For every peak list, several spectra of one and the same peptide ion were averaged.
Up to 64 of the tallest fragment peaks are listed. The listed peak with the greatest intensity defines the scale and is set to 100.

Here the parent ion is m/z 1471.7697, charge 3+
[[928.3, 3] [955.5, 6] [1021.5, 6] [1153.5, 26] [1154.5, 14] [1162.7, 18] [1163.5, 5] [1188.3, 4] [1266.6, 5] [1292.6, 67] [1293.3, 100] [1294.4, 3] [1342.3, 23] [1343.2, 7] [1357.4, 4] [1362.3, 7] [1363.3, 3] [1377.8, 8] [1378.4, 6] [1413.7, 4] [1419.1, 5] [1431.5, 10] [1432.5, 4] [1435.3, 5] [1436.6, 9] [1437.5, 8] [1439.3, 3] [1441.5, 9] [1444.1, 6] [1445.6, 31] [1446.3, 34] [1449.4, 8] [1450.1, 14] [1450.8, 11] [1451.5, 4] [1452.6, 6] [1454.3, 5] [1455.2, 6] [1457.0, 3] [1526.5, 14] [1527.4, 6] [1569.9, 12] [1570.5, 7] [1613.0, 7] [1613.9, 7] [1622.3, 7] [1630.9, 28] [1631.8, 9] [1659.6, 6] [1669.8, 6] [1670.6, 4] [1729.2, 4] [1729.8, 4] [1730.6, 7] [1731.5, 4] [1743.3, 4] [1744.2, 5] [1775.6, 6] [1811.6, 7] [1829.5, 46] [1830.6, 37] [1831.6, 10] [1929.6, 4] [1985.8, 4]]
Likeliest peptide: YFSGDSASLFLSSPSLAVPYPSVTASPASLFIPTPPGFLPLSK (confidence 90%)
Modifications: none | Chemical formula: C210H314N44O60 | Calculated monoisotopic mass: 4412.2872 Da | Share of listed intensity explained: 52% | Backbone bonds with an ion: 14 of 42 | Order not shown by the fragments: Y1-L9, P14-L16, P19-Y20, P21-S29, P33-T34, P35-K43
Peak identities: 955.5 (y9); 1153.5 (y11); 1266.6 (y12); 1413.7 (y13); 1162.7 (y23++); 1292.6 (y25++); 1342.3 (y26++); 1377.8 (y27++); 1569.9 (y31++); 1669.8 (y33++); 1743.3 (y34++); 928.3 (b9); 1188.3 (b11); 1362.3 (b13); 1659.6 (b16); 1730.6 (b17); 1829.5 (b18); 1444.1 (b29++); 1630.9 (b32++); 1729.8 (b34++); 1441.5 (b14-H2O); 1811.6 (b18-H2O); 1431.5 (a14); 1526.5 (y14 or y30++); 1154.5 (y11 13C); 1363.3 (b13 13C); 1731.5 (b17 13C); 1830.6 (b18 13C)

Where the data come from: Species sampled: Rattus norvegicus. Tandem mass spectra were obtained by CID. Fragment tolerance: 0.5 m/z.